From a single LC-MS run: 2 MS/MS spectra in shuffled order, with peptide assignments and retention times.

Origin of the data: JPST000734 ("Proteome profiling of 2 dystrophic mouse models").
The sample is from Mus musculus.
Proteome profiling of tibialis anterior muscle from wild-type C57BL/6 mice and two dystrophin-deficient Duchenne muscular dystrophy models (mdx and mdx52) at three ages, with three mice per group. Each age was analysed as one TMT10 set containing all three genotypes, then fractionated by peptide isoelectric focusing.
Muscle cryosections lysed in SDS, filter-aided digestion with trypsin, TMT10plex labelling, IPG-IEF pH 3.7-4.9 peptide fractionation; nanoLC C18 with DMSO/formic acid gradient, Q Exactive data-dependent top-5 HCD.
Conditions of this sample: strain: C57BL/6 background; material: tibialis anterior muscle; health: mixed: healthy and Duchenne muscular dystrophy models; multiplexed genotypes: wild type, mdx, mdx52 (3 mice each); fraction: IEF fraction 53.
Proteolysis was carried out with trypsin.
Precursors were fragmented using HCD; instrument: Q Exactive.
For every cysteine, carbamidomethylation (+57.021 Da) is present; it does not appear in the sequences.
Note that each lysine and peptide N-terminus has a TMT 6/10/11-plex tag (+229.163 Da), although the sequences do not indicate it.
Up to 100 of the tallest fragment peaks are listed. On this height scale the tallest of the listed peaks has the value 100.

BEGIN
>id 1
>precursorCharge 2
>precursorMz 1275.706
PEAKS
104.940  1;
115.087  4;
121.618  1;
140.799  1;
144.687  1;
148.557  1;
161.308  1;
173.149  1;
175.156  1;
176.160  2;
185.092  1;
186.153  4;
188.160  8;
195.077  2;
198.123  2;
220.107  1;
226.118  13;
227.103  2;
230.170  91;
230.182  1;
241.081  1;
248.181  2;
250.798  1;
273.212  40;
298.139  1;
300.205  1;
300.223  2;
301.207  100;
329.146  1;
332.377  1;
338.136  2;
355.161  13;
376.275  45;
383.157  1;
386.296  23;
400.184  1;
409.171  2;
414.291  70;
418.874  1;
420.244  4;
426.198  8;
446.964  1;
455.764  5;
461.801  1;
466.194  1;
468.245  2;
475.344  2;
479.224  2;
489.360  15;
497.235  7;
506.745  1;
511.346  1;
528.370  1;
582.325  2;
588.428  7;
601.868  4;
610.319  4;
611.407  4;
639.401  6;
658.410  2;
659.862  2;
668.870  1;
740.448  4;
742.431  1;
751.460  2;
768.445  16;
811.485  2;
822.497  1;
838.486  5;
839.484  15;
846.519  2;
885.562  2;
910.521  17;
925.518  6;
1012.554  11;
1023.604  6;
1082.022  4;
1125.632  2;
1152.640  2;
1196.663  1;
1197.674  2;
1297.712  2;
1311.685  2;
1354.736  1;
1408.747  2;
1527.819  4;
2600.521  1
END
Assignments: 376.275 y1 +K; 489.360 y2 +I; 588.428 y3 +V; 751.460 y4 +M(+31.99); 838.486 y5 +S; 925.518 y6 +S; 1012.554 y7 +S; 1125.632 y8 +I; 1196.663 y9 +A; 1297.712 y10 +T; 1527.819 y12 +ET; 301.207 b1 +A; 414.291 b2 +L; 511.346 b3 +P; 639.401 b4 +Q; 768.445 b5 +E; 839.484 b6 +A; 910.521 b7 +A; 1023.604 b8 +I; 1152.640 b9 +E; 1354.736 b11 +TT; 1408.747 b12-17; 273.212 a1; 386.296 a2; 611.407 a4; 740.448 a5; 811.485 a6; 198.123 internal PQ-28; 226.118 internal PQ; 329.146 internal QEA; 355.161 internal PQE; 400.184 internal QEAA; 426.198 internal PQEA; 468.245 internal LPQE; 497.235 internal PQEAA; 610.319 internal PQEAAI; 230.170 cleaved tag
Potential peptides:
#1 ALPQEAAIETTAISSSM(+31.99)VIK (probable)
Recorded at 54.5 min

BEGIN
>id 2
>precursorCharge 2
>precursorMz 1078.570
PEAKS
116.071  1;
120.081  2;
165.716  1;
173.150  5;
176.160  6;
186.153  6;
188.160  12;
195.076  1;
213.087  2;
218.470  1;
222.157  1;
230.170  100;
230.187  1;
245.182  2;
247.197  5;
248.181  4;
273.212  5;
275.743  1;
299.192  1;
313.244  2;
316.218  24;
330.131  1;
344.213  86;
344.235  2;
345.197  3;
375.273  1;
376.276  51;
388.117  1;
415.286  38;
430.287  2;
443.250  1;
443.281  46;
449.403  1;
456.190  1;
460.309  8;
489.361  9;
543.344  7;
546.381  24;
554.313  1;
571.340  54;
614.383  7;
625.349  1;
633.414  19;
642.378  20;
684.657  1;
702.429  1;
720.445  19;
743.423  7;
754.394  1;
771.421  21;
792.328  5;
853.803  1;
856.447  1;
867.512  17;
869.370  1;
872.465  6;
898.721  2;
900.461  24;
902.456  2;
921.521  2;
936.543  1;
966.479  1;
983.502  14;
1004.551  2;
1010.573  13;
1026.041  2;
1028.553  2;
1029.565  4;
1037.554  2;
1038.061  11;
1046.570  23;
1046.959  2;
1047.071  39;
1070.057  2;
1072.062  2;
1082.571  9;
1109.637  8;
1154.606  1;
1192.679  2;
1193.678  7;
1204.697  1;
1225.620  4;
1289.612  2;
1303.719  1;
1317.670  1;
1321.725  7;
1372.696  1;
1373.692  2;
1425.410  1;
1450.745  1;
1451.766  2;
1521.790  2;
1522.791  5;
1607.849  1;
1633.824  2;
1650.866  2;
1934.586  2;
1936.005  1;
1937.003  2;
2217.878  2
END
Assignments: 376.276 y1 +K; 489.361 y2 +L; 546.381 y3 +G; 633.414 y4 +S; 720.445 y5 +S; 867.512 y6 +F; 1010.573 y7 +E(+14.02); 1109.637 y8 +V; 344.213 b1 +N; 443.281 b2 +V; 571.340 b3 +Q; 642.378 b4 +A; 771.421 b5 +E; 900.461 b6 +E; 702.429 y5-18; 1192.679 y9-64; 1321.725 y10-64; 1521.790 y12-64; 554.313 b3-17; 625.349 b4-17; 754.394 b5-17; 983.502 b7-64; 1082.571 b8-64; 1225.620 b9-64; 1372.696 b10-64; 316.218 a1; 415.286 a2; 543.344 a3; 614.383 a4; 743.423 a5; 872.465 a6; 1046.570 precursor-64^2+; 1070.057 precursor-17^2+; 330.131 internal AEE; 120.081 imm(F); 230.170 cleaved tag; 1047.071 precursor-64^2+ M+1; 1373.692 b10-64 M+1
Potential peptides:
#1 NVQAEEM(+15.99)VE(+14.02)FSSGLK (probable)
Recorded at 48.1 min